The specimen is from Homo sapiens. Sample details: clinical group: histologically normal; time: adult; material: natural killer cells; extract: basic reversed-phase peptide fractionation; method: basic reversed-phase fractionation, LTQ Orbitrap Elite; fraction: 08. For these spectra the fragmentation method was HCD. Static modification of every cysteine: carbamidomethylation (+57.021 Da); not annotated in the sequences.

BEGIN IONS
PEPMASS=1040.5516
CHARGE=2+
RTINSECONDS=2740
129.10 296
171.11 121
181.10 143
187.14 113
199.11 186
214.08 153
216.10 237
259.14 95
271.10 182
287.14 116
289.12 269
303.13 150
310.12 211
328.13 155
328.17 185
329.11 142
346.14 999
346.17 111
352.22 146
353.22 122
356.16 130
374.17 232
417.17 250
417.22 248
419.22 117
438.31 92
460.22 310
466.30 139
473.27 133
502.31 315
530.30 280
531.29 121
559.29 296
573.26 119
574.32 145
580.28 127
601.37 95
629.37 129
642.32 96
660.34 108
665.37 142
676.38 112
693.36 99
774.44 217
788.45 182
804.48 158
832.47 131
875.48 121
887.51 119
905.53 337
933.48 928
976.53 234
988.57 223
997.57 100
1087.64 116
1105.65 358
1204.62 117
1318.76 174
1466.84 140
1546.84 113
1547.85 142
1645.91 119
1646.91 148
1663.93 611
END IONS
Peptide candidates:
#1 (carb)-STGGAPTFNVTVTKTDKTLV: 90%
Calculated monoisotopic mass: 2079.0848 Da | Mass error: +1.8 ppm | Share of listed intensity explained: 48% | Bond coverage: 8 of 19 | From protein: Profilin-1 (PFN1, P07737) | Species: Homo sapiens | Observed mass: 2079.089 Da
Peak identities:
- y6, 676.38
- y7, 804.48
- y8, 905.53
- y10, 1105.65
- y12, 1318.76
- y15, 1663.93
- y15(2+), 832.47
- b3, 289.12
- b4, 346.14
- b5, 417.17
- y8-H2O, 887.51
- y10-H2O, 1087.64
- y15-H2O, 1645.91
- y15-NH3, 1646.91
- b2-H2O, 214.08
- b3-H2O, 271.10
- b4-H2O, 328.13
- internal-TGG, 216.10
- internal-TGGA, 287.14
- internal-PTF-H2O, 328.17
- internal-PTF, 346.17
- internal-APTF, 417.22
- internal-PTFN, 460.22
- internal-KTDK, 473.27
- internal-PTFNV, 559.29
- internal-PTFNVT, 660.34